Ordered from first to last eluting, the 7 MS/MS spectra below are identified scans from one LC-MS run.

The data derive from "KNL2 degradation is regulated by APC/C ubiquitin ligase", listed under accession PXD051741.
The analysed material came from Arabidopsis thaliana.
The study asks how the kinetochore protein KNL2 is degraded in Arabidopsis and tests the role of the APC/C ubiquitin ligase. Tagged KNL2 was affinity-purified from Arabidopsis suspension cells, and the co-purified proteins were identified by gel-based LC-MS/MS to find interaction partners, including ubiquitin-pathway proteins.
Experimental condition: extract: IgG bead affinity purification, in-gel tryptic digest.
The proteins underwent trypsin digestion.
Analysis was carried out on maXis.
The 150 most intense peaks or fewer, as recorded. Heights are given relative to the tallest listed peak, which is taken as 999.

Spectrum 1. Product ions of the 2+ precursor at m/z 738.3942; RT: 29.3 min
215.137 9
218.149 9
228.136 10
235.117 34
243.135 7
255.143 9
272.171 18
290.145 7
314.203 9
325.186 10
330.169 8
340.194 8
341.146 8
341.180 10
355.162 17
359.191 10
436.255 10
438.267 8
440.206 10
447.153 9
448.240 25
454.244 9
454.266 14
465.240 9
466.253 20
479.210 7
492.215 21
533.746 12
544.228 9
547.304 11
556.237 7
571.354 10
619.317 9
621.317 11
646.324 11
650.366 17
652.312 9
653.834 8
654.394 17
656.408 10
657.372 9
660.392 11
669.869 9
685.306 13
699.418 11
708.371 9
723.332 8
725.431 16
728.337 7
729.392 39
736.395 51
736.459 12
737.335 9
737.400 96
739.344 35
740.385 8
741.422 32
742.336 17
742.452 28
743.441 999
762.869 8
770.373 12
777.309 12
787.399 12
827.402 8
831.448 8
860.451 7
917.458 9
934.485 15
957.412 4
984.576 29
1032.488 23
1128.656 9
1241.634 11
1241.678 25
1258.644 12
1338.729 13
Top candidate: HPDAAPNLIVTEAK 0.99
PTMs: none; Calculated mass: 1474.7780 Da
Fragment annotation:
mz,ion
218.149,y_2+
448.240,y_4+
547.304,y_5+
660.392,y_6+
984.576,y_9+
1241.678,y_12+
1338.729,y_13+
669.869,y_13++
235.117,b_2+
492.215,b_5+
465.240,b_9++
1258.644,b_12+
330.169,y_3-NH3+
685.306,b_7-H2O+
1241.634,b_12-NH3+
621.317,b_12-NH3++
729.392,parent-H2O++

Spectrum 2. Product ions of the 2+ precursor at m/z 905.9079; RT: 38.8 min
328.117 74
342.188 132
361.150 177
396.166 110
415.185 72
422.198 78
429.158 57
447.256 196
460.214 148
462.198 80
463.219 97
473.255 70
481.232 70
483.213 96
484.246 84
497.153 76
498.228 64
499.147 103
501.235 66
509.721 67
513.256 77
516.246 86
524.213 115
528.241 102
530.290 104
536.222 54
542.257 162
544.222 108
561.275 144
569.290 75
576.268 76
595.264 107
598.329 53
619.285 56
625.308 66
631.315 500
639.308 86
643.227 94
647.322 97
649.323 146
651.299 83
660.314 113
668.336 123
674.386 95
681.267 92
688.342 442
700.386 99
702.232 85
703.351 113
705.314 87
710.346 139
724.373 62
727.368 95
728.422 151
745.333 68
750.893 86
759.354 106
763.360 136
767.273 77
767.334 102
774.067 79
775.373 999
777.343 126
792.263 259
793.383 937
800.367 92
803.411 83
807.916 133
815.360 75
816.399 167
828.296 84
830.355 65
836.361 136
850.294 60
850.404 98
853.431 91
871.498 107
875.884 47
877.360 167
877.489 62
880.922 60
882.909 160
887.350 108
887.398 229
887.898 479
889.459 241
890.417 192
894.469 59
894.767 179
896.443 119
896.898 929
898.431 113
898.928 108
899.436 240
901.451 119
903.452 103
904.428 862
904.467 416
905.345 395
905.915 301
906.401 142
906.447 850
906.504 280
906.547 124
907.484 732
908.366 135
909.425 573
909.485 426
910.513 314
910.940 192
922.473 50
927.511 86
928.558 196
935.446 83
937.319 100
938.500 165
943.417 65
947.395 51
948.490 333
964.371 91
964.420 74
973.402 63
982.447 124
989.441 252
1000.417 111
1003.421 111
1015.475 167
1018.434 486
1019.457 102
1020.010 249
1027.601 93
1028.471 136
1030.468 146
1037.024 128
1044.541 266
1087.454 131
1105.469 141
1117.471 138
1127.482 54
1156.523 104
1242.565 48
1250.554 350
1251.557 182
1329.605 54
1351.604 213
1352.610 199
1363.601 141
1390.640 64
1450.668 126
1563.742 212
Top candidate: SC(cam)LVTPSSEETNDPFK 0.90
PTMs: carbamidomethylation on C2; Calculated mass: 1809.8091 Da
Fragment annotation:
mz,ion
850.404,y_7+
1250.554,y_11+
1351.604,y_12+
1450.668,y_13+
1563.742,y_14+
361.150,b_3+
460.214,b_4+
561.275,b_5+
703.351,y_6-H2O+
943.417,b_9-H2O+
896.898,parent-H2O++
905.915,parent++
1251.557,y_11+ 13C
1352.610,y_12+ 13C

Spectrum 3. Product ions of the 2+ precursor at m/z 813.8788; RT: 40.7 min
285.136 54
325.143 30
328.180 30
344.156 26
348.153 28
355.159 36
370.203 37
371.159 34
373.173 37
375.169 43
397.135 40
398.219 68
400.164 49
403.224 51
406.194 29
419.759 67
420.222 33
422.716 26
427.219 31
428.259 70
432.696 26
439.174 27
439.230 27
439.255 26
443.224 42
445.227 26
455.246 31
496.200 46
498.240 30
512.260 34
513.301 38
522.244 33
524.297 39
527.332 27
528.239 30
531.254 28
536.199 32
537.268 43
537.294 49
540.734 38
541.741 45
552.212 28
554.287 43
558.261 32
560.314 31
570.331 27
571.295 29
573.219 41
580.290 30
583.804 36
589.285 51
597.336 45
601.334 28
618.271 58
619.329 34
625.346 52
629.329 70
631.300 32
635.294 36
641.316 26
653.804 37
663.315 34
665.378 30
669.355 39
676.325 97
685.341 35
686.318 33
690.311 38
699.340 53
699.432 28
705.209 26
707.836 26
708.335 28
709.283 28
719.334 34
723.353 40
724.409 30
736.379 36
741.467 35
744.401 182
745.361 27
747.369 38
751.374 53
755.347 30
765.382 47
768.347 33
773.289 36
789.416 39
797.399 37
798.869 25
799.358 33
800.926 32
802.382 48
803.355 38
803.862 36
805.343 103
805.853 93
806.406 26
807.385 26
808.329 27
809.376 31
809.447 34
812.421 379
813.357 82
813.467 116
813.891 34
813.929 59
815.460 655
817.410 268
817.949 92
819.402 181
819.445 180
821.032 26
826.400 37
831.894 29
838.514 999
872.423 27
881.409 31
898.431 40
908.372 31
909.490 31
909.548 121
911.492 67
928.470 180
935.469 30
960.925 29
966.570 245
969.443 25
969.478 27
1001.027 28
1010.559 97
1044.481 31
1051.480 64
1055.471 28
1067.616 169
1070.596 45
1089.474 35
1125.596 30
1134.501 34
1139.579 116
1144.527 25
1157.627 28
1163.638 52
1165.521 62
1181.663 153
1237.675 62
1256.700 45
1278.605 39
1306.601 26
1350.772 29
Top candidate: FSNLNFVDAENSNR 0.90
PTMs: none; Calculated mass: 1625.7434 Da
Fragment annotation:
mz,ion
690.311,y_6+
805.343,y_7+
1051.480,y_9+
1165.521,y_10+
1278.605,y_11+
723.353,b_6+
558.261,b_5-H2O+

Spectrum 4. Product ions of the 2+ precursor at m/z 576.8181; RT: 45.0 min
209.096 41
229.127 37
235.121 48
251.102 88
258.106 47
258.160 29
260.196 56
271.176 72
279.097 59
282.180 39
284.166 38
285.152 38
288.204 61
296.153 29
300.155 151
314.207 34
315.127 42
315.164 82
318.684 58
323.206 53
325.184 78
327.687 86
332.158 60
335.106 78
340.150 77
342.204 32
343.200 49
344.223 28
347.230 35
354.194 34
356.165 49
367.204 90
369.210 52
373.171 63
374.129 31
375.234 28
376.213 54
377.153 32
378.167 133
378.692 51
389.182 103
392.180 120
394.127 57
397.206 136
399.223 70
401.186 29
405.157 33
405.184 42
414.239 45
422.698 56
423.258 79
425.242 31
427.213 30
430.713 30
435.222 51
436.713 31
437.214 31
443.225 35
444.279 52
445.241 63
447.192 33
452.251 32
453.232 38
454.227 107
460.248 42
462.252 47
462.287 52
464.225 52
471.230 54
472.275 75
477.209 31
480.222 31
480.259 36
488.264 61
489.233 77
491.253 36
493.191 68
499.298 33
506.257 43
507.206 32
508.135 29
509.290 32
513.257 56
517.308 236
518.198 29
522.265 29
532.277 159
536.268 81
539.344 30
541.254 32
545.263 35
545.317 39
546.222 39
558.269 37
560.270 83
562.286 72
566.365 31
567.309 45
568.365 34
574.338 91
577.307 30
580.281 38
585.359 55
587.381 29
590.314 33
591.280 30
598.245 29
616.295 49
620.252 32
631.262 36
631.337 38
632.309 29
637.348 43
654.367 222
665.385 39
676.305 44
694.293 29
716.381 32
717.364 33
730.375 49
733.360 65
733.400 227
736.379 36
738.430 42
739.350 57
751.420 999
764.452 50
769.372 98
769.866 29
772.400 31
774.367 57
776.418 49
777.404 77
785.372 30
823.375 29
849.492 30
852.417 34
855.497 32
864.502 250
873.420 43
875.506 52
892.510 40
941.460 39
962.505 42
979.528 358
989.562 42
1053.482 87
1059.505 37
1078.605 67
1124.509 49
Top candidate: YPQVELYLK 0.90
PTMs: none; Calculated mass: 1151.6227 Da
Fragment annotation:
mz,ion
260.196,y_2+
423.258,y_3+
665.385,y_5+
764.452,y_6+
892.510,y_7+
989.562,y_8+
389.182,b_3+
730.375,b_6+

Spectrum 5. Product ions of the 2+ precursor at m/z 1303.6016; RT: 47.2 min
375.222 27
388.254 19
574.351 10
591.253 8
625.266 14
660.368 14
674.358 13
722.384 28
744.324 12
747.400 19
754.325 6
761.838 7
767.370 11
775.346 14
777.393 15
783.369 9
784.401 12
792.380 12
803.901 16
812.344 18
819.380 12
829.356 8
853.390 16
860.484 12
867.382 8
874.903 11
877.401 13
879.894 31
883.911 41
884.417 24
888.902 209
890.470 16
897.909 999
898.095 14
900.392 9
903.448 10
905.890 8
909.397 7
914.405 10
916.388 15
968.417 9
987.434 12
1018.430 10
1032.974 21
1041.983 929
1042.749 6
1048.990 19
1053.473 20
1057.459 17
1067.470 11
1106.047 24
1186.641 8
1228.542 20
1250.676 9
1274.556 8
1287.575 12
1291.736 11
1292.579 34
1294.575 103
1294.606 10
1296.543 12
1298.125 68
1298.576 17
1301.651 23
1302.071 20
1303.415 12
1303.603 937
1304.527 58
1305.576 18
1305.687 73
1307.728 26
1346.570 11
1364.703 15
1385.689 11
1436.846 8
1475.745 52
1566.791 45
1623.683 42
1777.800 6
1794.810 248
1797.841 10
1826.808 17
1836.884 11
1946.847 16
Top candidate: FTSSMAFGSATGQTEQDLSSANQLK 0.90
PTMs: none; Calculated mass: 2605.1966 Da
Fragment annotation:
mz,ion
388.254,y_3+
660.368,y_6+
747.400,y_7+
860.484,y_8+
625.266,b_6+
829.356,b_8+
916.388,b_9+
987.434,b_10+
1946.847,b_19+
754.325,b_7-H2O+
1294.606,parent-H2O++
1303.603,parent++

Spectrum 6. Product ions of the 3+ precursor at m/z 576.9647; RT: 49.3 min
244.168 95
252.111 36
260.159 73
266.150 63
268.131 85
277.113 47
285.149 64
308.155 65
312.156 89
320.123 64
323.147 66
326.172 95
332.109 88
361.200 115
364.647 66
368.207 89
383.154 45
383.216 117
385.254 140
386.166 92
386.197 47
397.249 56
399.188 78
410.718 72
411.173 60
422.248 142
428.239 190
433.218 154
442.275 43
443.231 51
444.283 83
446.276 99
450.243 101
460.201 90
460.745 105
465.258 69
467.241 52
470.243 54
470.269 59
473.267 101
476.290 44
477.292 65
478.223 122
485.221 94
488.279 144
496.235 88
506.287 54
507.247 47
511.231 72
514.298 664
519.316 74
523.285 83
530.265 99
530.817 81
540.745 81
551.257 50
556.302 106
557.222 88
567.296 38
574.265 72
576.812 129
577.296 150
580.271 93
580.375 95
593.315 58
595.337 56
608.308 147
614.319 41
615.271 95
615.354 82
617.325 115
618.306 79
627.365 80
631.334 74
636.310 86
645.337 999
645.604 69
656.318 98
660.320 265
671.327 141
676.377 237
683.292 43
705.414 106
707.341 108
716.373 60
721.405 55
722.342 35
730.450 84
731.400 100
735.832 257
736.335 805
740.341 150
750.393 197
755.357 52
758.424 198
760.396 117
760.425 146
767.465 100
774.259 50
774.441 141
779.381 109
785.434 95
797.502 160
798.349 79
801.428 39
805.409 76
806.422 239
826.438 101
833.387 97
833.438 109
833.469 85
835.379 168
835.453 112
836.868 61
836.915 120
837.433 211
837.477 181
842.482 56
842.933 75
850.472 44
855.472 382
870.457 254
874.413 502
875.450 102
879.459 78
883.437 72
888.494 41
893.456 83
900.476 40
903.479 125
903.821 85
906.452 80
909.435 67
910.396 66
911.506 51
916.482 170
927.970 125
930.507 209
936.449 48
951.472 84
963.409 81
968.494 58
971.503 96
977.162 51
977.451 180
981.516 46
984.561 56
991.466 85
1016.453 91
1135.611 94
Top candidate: SKDESLVDPLMELPR 0.99
PTMs: none; Calculated mass: 1727.8764 Da
Fragment annotation:
mz,ion
385.254,y_3+
514.298,y_4+
645.337,y_5+
758.424,y_6+
855.472,y_7+
428.239,y_7++
460.201,b_4+
660.320,b_6+
874.413,b_8+
608.308,b_11++
312.156,int VDP
326.172,int DPL
332.109,int DES

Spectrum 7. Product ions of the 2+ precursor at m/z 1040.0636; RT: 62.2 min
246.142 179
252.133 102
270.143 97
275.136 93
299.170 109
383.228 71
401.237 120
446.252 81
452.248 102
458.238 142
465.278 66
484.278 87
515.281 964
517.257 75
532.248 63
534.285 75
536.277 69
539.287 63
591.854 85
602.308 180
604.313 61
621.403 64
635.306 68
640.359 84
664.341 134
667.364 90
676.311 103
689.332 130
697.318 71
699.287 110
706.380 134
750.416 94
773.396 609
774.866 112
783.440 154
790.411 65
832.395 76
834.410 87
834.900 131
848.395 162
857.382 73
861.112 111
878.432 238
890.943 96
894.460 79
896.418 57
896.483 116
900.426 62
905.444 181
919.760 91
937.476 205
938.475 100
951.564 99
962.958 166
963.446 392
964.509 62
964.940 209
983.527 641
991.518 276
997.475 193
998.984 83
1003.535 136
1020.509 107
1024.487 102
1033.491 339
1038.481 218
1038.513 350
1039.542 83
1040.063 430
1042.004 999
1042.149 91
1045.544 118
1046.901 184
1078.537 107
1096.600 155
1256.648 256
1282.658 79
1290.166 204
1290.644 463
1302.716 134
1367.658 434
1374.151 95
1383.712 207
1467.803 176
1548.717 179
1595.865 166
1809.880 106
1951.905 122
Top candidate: EQLLQGVQSLPIPMQIER 0.90
PTMs: none; Calculated mass: 2078.1194 Da
Fragment annotation:
mz,ion
773.396,y_6+
1467.803,y_13+
1595.865,y_14+
484.278,b_4+
896.483,b_8+
983.527,b_9+
1096.600,b_10+
750.416,b_7-H2O+
1040.063,parent++